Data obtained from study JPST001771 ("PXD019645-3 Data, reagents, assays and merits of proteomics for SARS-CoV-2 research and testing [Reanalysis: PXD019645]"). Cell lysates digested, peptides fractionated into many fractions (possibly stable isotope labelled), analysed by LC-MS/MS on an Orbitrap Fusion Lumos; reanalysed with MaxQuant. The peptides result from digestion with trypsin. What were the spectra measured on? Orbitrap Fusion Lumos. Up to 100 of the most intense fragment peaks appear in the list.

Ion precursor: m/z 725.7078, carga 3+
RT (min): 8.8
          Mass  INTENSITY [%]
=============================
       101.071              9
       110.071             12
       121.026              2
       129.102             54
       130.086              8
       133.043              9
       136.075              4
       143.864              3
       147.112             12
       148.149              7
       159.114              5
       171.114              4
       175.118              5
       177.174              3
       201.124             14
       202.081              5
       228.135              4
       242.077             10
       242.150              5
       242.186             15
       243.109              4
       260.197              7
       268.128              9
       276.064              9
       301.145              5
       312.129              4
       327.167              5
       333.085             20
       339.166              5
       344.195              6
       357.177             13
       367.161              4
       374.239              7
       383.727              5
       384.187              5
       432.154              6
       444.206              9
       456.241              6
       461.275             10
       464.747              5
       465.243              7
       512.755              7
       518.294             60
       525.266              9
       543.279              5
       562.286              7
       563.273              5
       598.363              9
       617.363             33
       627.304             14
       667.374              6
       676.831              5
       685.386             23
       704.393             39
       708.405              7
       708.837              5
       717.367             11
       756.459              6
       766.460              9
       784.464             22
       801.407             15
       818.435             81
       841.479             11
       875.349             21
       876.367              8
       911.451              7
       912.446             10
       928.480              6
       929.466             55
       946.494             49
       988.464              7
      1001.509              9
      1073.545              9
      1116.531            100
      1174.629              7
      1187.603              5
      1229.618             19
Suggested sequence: KLPTSASVGC(+57.02)DIQNSVGSNIK (confidence 99%)
Chemical formula: C90H155N27O33S
Calculated monoisotopic mass: 2174.1001 Da
Share of listed intensity explained: 74%
Bond coverage: 16 of 20
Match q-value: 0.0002
Order not fixed by the main ion series: K1-L2, P3-A6
Fragment assignments:
m/z 1116.531: b11
m/z 818.435: y8
m/z 518.294: y5
m/z 929.466: y9-NH3
m/z 129.102: y1-H2O
m/z 946.494: y9
m/z 704.393: y7
m/z 617.363: y6
m/z 685.386: b7
m/z 784.464: b8
m/z 333.085: internal-GC(+57.02)D
m/z 1229.618: b12
m/z 801.407: y8-NH3
m/z 242.186: b2
m/z 357.177: internal-DIQ
m/z 147.112: y1
m/z 841.479: b9
m/z 461.275: y4
m/z 598.363: b6
m/z 276.064: internal-C(+57.02)D
m/z 444.206: internal-PTSAS
m/z 133.043: C(cam) immonium
m/z 1001.509: b10
m/z 101.071: Q immonium
m/z 130.086: y1-NH3
m/z 260.197: y2
m/z 374.239: y3
m/z 465.243: y9-NH3 2+
m/z 667.374: b7-H2O
m/z 756.459: a8
m/z 928.480: y9-H2O
m/z 432.154: internal-VGC(+57.02)D
m/z 464.747: y9-H2O 2+
m/z 543.279: internal-PTSASV
m/z 383.727: b8-H2O 2+
m/z 202.081: internal-NS
m/z 242.150: internal-IQ
m/z 228.135: internal-NI
m/z 243.109: internal-QN